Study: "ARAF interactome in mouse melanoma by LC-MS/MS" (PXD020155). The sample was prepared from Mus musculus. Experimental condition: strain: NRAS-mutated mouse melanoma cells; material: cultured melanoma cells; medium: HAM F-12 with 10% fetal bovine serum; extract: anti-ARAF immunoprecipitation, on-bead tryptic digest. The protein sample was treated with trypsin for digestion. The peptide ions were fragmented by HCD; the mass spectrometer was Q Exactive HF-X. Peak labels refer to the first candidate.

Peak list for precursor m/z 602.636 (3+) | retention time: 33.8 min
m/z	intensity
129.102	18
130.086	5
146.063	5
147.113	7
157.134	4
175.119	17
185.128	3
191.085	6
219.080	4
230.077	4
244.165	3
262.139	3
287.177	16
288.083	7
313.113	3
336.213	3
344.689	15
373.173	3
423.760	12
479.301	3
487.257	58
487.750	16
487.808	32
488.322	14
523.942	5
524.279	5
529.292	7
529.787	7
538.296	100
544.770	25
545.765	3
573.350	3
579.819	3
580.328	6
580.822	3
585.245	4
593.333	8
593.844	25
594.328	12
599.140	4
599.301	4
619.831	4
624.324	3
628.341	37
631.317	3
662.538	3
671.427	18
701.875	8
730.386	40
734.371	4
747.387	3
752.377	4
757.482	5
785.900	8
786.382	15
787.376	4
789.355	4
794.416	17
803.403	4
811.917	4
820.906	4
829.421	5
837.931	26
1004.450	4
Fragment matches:
175.12  y1
671.43  y6
336.21  y6++
579.82  y10++
628.34  y11++
701.88  y12++
730.39  y13++
487.26  y13+++
794.42  y14++
837.93  y15++
219.08  b2
619.83  y11-NH3++
785.90  y14-NH3++
829.42  y15-NH3++
191.09  a2
Call: MSQGFPSERDPSALKR (confidence 0.99)
Calculated monoisotopic mass: 1804.8890 Da
Share of listed intensity explained: 36%
Taxon: Mus musculus
Neutral mass: 1804.886 Da
Stretches of unproven order: S7-D10, P11-K15